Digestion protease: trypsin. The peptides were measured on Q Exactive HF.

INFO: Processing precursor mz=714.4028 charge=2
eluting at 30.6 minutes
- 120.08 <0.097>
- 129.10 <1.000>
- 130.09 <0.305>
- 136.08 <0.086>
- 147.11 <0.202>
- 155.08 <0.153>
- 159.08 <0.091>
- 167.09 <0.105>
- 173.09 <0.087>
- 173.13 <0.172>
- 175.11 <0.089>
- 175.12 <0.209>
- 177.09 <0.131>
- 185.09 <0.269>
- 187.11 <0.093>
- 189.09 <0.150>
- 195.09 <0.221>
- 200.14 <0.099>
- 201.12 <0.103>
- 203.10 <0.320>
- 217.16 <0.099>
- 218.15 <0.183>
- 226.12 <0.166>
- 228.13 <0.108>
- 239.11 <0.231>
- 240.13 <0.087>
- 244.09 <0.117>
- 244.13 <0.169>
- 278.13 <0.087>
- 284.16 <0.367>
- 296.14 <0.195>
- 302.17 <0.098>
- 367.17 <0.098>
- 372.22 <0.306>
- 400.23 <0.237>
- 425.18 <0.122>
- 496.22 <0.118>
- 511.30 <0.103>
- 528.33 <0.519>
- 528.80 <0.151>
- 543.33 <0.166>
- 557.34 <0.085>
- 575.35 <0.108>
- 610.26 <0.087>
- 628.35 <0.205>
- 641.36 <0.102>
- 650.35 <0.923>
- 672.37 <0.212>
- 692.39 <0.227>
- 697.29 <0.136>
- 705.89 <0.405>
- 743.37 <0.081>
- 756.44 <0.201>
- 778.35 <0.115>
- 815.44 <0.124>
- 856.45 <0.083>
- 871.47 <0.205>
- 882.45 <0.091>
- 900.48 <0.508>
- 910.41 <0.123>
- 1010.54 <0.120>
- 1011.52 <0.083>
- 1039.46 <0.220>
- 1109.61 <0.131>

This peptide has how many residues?
The peptide is 13 residues long.

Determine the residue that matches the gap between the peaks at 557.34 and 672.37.
The gap equals 115.03 and corresponds to aspartate (D), which has a residue mass of 115.03.

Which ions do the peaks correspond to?
129.10 = y1-H2O; 528.33 = y5; 900.48 = b8; 705.89 = p-NH3^2+; 284.16 = b3-H2O; 203.10 = b2; 372.22 = y4; 130.09 = y1-NH3; 185.09 = b2-H2O; 672.37 = b6; 871.47 = y8; 147.11 = y1; 756.44 = y7; 218.15 = y2; 226.12 = internal PGA; 155.08 = internal PG; 528.80 = b9^2+; 1109.61 = y10-NH3; 1010.54 = y9-NH3; 201.12 = y2-NH3; 511.30 = y5-NH3; 641.36 = b12^2+; 200.14 = y2-H2O; 302.17 = b3; 175.11 = a2; 557.34 = b5

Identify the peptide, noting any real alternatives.
1. TTVVRDLDRPGAK, secure

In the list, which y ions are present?
y1, y2, y4, y5, y7 and y8.

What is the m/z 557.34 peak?
That's b5 at m/z 557.34, in other words the first 5 residues (TTVVR), charge 1+.